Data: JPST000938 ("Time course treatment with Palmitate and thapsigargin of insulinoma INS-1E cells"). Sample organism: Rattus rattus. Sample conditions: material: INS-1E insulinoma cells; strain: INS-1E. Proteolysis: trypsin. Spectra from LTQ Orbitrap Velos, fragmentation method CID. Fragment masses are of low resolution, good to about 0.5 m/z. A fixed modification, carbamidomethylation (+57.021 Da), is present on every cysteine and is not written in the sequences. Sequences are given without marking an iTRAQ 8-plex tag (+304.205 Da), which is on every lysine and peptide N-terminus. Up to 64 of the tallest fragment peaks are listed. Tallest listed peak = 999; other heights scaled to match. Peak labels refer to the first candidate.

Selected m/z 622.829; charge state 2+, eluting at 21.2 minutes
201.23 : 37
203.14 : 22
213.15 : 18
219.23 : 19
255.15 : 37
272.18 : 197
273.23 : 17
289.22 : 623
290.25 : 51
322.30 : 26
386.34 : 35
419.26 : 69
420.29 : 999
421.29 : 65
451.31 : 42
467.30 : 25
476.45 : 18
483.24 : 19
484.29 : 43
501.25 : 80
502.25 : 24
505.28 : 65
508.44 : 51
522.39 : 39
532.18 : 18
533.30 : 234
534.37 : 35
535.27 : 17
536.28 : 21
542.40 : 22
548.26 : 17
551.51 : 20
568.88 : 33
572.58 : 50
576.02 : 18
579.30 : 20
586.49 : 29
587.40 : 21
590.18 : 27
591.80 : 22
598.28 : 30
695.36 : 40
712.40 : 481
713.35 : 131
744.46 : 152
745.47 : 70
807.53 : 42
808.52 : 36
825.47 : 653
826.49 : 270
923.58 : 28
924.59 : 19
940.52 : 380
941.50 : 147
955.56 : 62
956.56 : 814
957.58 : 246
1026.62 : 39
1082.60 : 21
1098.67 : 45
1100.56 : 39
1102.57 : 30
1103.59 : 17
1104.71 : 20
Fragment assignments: 289.22 -> y2, 501.25 -> y4, 712.40 -> y6, 825.47 -> y7, 420.29 -> b1, 533.30 -> b2, 744.46 -> b4, 956.56 -> b6, 272.18 -> y2-NH3, 483.24 -> y4-H2O, 484.29 -> y4-NH3, 598.28 -> y5-NH3, 695.36 -> y6-NH3, 807.53 -> y7-H2O, 505.28 -> a2, 421.29 -> b1 isotope, 502.25 -> y4 isotope, 534.37 -> b2 isotope, 713.35 -> y6 isotope, 745.47 -> b4 isotope, 826.49 -> y7 isotope, 957.58 -> b6 isotope
Sequences that fit:
* DLPNPDNR, probability 0.98
Molecular formula: C45[13C]7H85N16[15N]O18
Calculated monoisotopic mass: 1243.6464 Da
Share of listed intensity explained: 76%
Bonds covered: 4 of 7
Observed mass: 1243.643 Da
Stretches of unproven order: P3-N4, P5-D6, N7-R8